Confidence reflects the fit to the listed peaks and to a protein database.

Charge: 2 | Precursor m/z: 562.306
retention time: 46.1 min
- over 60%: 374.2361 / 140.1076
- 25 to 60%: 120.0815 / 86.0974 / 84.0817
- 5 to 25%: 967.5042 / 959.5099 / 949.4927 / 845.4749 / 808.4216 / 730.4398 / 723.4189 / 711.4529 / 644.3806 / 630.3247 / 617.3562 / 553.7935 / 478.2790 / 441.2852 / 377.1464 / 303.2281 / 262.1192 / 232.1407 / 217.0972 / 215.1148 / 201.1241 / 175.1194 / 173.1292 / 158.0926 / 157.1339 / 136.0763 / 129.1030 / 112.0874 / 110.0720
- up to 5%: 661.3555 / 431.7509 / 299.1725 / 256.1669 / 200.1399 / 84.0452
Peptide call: FNDLRFVGR
Confidence in the match: 98%
Modified residues: none
Monoisotopic mass: 1122.5934 Da
Intensity explained: 53%
Neutral mass: 1122.597 Da
Assigned peaks: 374.2361 is y6^2, 120.0815 is Imm-F, 86.0974 is Imm-L/I, 175.1194 is y1, 553.7935 is parent-NH3^2, 478.2790 is y4, 617.3562 is y5-NH3, 959.5099 is y8-NH3, 112.0874 is Imm-R-NH3, 377.1464 is b3, 949.4927 is b8, 232.1407 is y2, 158.0926 is y1-NH3, 730.4398 is y6-NH3, 215.1148 is y2-NH3, 262.1192 is b2, 431.7509 is y7^2

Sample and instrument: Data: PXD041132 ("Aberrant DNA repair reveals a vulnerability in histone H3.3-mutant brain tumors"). Sample source (organism): Homo sapiens. Sample conditions: strain: U2OS; material: cells (histone gel bands from total extract). Protein cleavage by trypsin. Run on Q Exactive HF, fragmented with HCD.